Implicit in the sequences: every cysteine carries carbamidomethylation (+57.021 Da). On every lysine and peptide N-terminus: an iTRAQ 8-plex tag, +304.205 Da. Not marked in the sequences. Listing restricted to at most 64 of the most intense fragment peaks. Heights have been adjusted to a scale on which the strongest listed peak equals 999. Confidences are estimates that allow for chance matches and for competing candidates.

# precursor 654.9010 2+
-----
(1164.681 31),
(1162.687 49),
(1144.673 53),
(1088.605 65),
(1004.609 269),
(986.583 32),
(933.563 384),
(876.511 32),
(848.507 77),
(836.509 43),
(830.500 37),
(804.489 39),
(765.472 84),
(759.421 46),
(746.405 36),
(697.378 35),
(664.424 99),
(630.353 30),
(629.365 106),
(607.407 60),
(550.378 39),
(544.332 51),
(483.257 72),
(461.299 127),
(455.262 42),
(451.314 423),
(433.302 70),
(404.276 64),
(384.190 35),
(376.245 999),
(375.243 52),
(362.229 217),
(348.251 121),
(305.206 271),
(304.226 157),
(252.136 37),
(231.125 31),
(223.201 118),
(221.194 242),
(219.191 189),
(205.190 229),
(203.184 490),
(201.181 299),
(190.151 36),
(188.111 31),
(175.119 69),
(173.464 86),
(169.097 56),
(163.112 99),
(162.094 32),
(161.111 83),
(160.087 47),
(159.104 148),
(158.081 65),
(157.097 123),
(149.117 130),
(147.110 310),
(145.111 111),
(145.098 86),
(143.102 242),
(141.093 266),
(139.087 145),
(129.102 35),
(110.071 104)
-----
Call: APATGGVK
Confidence in the match: confident
PTMs: only the fixed ones; Molecular formula: C44[13C]14H101N15[15N]2O16; Calculated monoisotopic mass: 1307.8023 Da; Precursor mass error: -11.3 ppm; Matched intensity: 29%; Backbone bonds with an ion: 7 of 7; Neutral mass: 1307.787 Da; Stretches of unproven order: none
Ions assigned:
a(1): 348.251
b(1): 376.245
y(1)-H2O: 433.302
y(1): 451.314
b(3): 544.332
y(2): 550.378
y(3): 607.407
y(4): 664.424
b(6): 759.421
y(5): 765.472
y(6): 836.509
y(7): 933.563

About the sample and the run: The specimen is from Sus scrofa domesticus. Recorded for this sample: run type: fraction series; strain: Duroc x Landrace x Large White crossbred; material: longissimus dorsi skeletal muscle; multiplexed diets: control (1.31% lysine), lysine deficiency (0.83% lysine), lysine rescue, pooled reference; fraction: 12. Digest: trypsin. Fragmentation: HCD; instrument: Orbitrap Fusion.